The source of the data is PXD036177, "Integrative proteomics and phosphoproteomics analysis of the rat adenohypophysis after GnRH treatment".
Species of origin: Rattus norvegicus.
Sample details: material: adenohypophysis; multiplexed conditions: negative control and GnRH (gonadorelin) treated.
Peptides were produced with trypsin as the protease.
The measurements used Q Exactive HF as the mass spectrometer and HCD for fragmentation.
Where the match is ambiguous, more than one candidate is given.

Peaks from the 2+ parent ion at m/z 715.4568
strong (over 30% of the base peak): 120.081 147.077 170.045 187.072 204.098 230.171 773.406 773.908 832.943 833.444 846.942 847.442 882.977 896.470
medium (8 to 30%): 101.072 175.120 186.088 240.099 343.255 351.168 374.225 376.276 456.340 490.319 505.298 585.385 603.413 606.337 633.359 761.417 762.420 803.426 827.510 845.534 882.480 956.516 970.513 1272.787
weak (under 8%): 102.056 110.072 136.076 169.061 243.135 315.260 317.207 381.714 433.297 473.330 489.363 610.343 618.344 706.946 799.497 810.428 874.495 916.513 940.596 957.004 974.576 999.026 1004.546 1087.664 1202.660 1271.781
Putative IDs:
#1 [TMT6plex]-LLEELLNK[TMT6plex] 90%
PTMs: a TMT 6/10/11-plex tag on the N-terminus and a TMT 6/10/11-plex tag on K8
Formula: C60[13C]8H118N12[15N]2O18
Precursor error: +2.3 ppm
Matched intensity: 15%
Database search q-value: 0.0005
Neutral mass: 1428.899 Da
Order not shown by the fragments: E4-L5
Ion assignments: imm E 102.056 | tag ion 230.171 | a1 315.260 | b1 343.255 | y1 376.276 | b2 456.340 | y2 490.319 | b3 585.385 | y3 603.413 | prec-NH3²⁺ 706.946 | b5 827.510 | y5 845.534 | b6 940.596 | y6 974.576 | y7 1087.664